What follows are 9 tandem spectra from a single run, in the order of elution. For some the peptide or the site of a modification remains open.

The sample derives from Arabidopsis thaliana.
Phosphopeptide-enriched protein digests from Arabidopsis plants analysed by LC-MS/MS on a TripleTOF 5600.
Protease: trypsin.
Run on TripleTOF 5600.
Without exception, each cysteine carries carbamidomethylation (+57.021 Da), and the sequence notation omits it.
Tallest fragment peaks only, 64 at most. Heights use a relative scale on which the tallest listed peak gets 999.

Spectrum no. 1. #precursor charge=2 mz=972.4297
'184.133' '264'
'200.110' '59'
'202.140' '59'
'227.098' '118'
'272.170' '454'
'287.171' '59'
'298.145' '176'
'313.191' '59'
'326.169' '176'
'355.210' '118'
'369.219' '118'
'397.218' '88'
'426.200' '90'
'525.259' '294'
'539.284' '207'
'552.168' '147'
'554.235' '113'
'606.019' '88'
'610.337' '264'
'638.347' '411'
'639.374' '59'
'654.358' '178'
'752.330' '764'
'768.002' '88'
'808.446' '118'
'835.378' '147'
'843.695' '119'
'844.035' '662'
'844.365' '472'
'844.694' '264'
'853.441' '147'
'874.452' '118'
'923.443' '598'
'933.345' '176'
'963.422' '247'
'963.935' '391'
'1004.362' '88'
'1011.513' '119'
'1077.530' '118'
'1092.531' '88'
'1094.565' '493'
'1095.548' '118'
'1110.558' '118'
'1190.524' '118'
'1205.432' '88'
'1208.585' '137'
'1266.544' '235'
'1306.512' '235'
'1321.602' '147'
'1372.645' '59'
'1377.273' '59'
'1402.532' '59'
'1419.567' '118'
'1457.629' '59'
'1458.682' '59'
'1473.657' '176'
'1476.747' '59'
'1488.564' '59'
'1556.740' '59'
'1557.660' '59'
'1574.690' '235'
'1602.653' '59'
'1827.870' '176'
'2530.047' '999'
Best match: VPEAQITNSAT(ph)PTTT(ph)PR
ID confidence: strong
Mods: phosphorylation on T11 and phosphorylation on T15
Molecular formula: C75H128N22O34P2
Monoisotopic mass: 1942.8439 Da
Matched intensity: 49%
Cleavages seen: 10 of 16
Interpreted peaks: 272.170 = y2; 326.169 = b3; 355.210 = y3-H3PO4; 426.200 = internal-PEAQ; 525.259 = b5; 554.235 = y4; 638.347 = b6; 654.358 = y6-H3PO4; 752.330 = y6; 835.378 = y7-H3PO4; 853.441 = b8; 923.443 = precursor-H3PO4++; 933.345 = y7; 963.422 = precursor-H2O++; 963.935 = precursor-NH3++; 1004.362 = y8; 1011.513 = b10; 1094.565 = b11-H3PO4; 1205.432 = y10; 1306.512 = y11; 1321.602 = y12-H3PO4; 1402.532 = y12-NH3; 1419.567 = y12; 1473.657 = b14-H2O; 1574.690 = b15-H3PO4

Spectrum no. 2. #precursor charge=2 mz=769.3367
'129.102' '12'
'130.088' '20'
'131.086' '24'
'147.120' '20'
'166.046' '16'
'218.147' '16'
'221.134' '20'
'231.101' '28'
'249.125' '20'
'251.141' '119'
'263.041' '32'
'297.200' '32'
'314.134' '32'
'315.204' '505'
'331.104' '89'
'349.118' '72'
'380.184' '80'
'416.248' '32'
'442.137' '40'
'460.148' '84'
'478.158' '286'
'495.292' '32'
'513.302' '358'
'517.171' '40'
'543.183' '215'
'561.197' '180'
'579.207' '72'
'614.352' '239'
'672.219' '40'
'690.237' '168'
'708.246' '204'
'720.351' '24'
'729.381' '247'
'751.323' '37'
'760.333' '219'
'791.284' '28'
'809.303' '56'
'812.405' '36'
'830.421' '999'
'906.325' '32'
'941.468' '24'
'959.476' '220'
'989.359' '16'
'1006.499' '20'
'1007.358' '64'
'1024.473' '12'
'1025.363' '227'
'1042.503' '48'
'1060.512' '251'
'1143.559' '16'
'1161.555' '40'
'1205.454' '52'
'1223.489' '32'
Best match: none found

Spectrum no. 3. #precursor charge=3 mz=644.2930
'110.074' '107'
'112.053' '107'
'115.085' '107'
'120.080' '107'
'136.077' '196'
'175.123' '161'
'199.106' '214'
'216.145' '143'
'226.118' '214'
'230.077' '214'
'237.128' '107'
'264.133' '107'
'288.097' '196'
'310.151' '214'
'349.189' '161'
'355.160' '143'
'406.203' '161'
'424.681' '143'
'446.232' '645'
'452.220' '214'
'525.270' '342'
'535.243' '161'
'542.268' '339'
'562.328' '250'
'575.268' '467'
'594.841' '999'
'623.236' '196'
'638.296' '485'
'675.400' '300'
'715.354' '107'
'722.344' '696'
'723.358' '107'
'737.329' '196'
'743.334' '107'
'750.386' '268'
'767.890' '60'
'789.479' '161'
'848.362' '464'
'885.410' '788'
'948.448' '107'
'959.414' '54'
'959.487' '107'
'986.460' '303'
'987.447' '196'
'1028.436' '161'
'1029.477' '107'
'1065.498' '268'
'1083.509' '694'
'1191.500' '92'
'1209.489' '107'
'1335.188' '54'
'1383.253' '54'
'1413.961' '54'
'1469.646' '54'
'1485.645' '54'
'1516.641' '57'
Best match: SKT(ph)PEPQPTYFEPSSR
ID confidence: moderate
Other contenders: S(ph)KTPEPQPTYFEPSSR (very weak)
The site of the modification is ambiguous.
Interpreted peaks (first sequence): 120.080 = imm. F; 136.077 = imm. Y; 199.106 = b2-NH3; 226.118 = internal-PQ; 349.189 = y3; 355.160 = internal-EPQ; 424.681 = b7++; 446.232 = y4; 525.270 = b5-H3PO4; 542.268 = y9++; 575.268 = y5; 623.236 = b5; 638.296 = precursor-H2O+++; 722.344 = y6; 750.386 = b7-H3PO4; 848.362 = b7; 885.410 = y7; 986.460 = y8; 1028.436 = b9-H2O; 1065.498 = y9-H2O; 1083.509 = y9; 1191.500 = b10-H2O; 1485.645 = b12

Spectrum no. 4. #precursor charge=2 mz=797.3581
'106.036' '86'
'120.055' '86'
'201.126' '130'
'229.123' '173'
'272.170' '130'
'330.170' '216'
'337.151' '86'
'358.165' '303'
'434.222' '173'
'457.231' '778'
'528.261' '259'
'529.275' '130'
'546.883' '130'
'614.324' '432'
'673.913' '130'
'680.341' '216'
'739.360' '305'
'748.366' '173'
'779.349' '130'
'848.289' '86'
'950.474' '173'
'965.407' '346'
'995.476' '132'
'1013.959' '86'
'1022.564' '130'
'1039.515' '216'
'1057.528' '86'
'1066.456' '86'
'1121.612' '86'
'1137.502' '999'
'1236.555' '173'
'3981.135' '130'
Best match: (ac)-SDLVATS(ph)PSPSSAPR
ID confidence: weak
Other contenders: (ac)-SDLVATSPS(ph)PSSAPR (very weak)
The site of the modification is ambiguous.
Interpreted peaks (first sequence): 272.170 = y2; 330.170 = a3; 358.165 = b3; 434.222 = y9-H3PO4++; 457.231 = b4; 528.261 = b5; 614.324 = y6; 748.366 = precursor-H3PO4++; 965.407 = y9; 1039.515 = y11-H3PO4; 1066.456 = y10; 1137.502 = y11; 1236.555 = y12

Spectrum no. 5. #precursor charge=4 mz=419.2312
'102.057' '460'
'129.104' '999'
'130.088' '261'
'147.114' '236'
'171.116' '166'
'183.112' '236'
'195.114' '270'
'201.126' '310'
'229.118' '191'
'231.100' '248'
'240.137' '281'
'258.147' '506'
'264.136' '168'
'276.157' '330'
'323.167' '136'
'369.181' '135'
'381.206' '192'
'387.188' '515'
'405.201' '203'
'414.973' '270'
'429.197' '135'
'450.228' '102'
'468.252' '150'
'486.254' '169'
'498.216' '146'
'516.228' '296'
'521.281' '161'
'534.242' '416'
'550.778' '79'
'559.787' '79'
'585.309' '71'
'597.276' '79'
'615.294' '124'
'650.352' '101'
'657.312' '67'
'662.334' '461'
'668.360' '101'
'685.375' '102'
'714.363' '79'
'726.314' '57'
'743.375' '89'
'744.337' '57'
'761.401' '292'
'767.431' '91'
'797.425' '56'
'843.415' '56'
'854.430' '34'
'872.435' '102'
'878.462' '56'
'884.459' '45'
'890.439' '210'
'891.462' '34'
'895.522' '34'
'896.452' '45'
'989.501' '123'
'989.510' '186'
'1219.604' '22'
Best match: KKPTTEVEVKEEEK
ID confidence: very strong
Mods: none
Molecular formula: C72H124N18O27
Monoisotopic mass: 1672.8883 Da
Matched intensity: 64%
Cleavages seen: 11 of 13
Interpreted peaks: 129.104 = b2++; 130.088 = y1-NH3; 147.114 = y1; 229.118 = internal-EV; 231.100 = internal-TE; 258.147 = y2-H2O; 276.157 = y2; 381.206 = y6++; 387.188 = y3-H2O; 405.201 = y3; 414.973 = precursor-NH3++++; 429.197 = internal-PTTE; 486.254 = y8-H2O++; 516.228 = y4-H2O; 534.242 = y4; 550.778 = y9-H2O++; 559.787 = y9++; 657.312 = internal-PTTEVE; 662.334 = y5; 668.360 = b6-NH3; 685.375 = b6; 761.401 = y6; 767.431 = b7-NH3; 872.435 = y7-H2O; 890.439 = y7; 989.510 = y8; 1219.604 = y10

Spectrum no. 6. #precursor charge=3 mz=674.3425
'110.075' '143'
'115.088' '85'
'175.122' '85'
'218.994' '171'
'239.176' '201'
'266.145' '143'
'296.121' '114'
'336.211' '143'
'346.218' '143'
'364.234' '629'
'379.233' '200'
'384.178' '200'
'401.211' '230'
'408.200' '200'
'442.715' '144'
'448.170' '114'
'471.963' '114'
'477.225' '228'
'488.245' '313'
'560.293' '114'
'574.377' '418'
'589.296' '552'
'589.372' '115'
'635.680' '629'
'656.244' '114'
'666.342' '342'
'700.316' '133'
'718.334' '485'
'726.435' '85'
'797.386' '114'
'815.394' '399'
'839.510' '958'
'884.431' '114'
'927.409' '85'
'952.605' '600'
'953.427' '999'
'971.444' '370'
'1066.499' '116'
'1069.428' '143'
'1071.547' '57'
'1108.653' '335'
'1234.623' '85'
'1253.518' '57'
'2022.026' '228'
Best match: LIHPLPPALSS(ph)PETSPER
ID confidence: strong
Mods: phosphorylation on S11
Molecular formula: C87H142N23O30P
Monoisotopic mass: 2020.0031 Da
Matched intensity: 60%
Cleavages seen: 12 of 17
Interpreted peaks: 175.122 = y1; 336.211 = b6++; 346.218 = b3-H2O; 364.234 = b3; 379.233 = internal-LPPA; 401.211 = y3; 408.200 = y7++; 442.715 = y8-H3PO4++; 488.245 = y4; 574.377 = b5; 589.296 = y5; 589.372 = internal-PLPPAL; 700.316 = y6-H2O; 718.334 = y6; 797.386 = y7-H2O; 815.394 = y7; 839.510 = b8; 952.605 = b9; 971.444 = y9-H3PO4; 1069.428 = y9; 1108.653 = b11-H3PO4; 1253.518 = y11

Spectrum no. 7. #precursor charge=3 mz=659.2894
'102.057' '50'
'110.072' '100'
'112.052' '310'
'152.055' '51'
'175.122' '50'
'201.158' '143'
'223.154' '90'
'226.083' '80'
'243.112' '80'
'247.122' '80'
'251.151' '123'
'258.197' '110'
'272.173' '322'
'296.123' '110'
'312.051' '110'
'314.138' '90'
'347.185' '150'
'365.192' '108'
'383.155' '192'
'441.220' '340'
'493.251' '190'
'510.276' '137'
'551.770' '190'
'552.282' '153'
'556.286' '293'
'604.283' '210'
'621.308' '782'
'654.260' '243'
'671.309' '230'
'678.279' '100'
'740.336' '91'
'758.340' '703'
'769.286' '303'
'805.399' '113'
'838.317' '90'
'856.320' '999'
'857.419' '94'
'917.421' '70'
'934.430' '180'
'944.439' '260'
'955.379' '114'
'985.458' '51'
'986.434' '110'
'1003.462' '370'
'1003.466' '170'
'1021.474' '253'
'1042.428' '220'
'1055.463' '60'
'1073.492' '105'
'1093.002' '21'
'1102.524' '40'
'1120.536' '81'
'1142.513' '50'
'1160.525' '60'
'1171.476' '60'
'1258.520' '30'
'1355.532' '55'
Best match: HLNQQPSESVSDSQS(ph)PR
ID confidence: strong
Mods: phosphorylation on S15
Molecular formula: C76H123N26O34P
Monoisotopic mass: 1974.8433 Da
Matched intensity: 74%
Cleavages seen: 12 of 16
Interpreted peaks: 110.072 = imm. H; 175.122 = y1; 223.154 = a2; 251.151 = b2; 272.173 = y2; 347.185 = b3-H2O; 365.192 = b3; 493.251 = b4; 551.770 = b10-H2O++; 556.286 = y5-H3PO4; 604.283 = b11++; 621.308 = b5; 654.260 = y5; 671.309 = y6-H3PO4; 678.279 = y12++; 758.340 = y7-H3PO4; 769.286 = y6; 805.399 = b7; 838.317 = y7-H2O; 856.320 = y7; 857.419 = y8-H3PO4; 917.421 = b8-NH3; 934.430 = b8; 944.439 = y9-H3PO4; 955.379 = y8; 1003.462 = b9-H2O; 1021.474 = b9; 1042.428 = y9; 1073.492 = y10-H3PO4; 1102.524 = b10-H2O; 1120.536 = b10; 1160.525 = y11-H3PO4; 1171.476 = y10; 1355.532 = y12

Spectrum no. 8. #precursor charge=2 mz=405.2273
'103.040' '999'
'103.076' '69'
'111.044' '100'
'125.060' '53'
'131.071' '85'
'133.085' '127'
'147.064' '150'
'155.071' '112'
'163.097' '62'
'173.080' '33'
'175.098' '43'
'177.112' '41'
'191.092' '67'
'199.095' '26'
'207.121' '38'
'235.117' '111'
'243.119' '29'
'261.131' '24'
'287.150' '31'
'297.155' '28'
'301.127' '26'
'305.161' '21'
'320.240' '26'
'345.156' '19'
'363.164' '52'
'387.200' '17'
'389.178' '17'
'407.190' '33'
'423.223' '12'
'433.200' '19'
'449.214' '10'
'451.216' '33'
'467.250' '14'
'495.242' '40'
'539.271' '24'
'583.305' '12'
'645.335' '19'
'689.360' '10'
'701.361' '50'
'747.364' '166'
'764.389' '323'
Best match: none found

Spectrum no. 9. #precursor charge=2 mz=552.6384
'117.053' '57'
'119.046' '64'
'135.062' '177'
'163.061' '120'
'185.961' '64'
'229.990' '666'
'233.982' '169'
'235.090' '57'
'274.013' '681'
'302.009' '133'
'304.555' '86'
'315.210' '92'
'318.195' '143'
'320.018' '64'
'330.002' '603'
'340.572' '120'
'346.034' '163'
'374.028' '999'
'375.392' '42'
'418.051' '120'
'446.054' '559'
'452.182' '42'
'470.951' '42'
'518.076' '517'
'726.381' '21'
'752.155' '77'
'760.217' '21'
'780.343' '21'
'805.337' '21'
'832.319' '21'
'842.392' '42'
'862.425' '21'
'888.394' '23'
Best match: no confident match